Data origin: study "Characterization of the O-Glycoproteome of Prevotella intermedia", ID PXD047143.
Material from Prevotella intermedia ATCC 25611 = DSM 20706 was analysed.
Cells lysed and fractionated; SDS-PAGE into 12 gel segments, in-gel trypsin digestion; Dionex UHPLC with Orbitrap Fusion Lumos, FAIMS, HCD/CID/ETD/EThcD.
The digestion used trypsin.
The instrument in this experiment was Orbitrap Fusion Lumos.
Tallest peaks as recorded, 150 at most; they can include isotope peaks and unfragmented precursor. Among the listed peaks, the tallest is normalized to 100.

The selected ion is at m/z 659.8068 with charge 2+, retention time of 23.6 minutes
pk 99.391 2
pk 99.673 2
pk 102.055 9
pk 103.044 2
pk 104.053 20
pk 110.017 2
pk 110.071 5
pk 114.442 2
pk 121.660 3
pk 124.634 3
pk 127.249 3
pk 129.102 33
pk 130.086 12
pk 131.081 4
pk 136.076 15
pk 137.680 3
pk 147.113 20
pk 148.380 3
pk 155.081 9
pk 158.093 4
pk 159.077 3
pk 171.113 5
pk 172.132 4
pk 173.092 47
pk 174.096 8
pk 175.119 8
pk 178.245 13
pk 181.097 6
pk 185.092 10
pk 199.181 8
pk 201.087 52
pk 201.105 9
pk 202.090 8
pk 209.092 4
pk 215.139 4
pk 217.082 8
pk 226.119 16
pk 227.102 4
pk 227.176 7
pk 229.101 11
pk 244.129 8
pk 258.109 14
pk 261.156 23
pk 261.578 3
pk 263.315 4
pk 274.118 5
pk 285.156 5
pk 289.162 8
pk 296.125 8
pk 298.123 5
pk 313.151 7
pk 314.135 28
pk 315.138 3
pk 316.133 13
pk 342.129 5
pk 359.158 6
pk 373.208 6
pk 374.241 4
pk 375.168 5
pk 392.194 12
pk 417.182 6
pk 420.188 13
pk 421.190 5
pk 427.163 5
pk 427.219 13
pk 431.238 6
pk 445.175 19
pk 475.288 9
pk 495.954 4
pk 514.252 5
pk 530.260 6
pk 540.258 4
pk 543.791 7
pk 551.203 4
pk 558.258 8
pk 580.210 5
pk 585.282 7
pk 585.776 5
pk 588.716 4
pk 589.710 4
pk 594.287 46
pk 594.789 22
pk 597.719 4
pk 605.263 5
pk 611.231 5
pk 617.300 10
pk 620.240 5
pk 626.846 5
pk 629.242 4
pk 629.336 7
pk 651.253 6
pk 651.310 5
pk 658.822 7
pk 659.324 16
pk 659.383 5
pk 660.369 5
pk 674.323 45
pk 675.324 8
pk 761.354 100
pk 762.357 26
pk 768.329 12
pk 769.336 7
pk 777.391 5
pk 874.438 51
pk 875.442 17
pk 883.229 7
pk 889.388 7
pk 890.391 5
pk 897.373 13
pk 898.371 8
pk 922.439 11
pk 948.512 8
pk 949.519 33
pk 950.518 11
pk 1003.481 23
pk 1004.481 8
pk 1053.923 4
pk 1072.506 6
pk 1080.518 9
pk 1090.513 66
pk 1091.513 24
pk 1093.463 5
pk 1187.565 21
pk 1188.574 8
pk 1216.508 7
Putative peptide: MPSELSGGEQQR, probability 99%
Modifications: none
Theoretical neutral mass: 1317.5983 Da
Error: +0.6 ppm
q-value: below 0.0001
Measured neutral mass: 1317.599 Da
Fragment annotation:
175.12 → y1
431.24 → y3
617.30 → y5
674.32 → y6
761.35 → y7
874.44 → y8
1003.48 → y9
1090.51 → y10
1187.57 → y11
594.29 → y11(2+)
229.10 → b2
316.13 → b3
445.18 → b4
558.26 → b5
158.09 → y1-NH3
1072.51 → y10-H2O
585.28 → y11-H2O(2+)
585.78 → y11-NH3(2+)
298.12 → b3-H2O
427.16 → b4-H2O
201.11 → a2
417.18 → a4
185.09 → int(PS)
217.08 → int(SE)
258.11 → int(EQ)
296.13 → int(PSE-H2O)
314.14 → int(PSE)
427.22 → int(PSEL)
514.25 → int(PSELS)
102.06 → Imm-E
104.05 → Imm-M
315.14 → int(PSE) 13C
594.79 → y11(2+) 13C
675.32 → y6 13C
762.36 → y7 13C
875.44 → y8 13C
1004.48 → y9 13C
1091.51 → y10 13C
1188.57 → y11 13C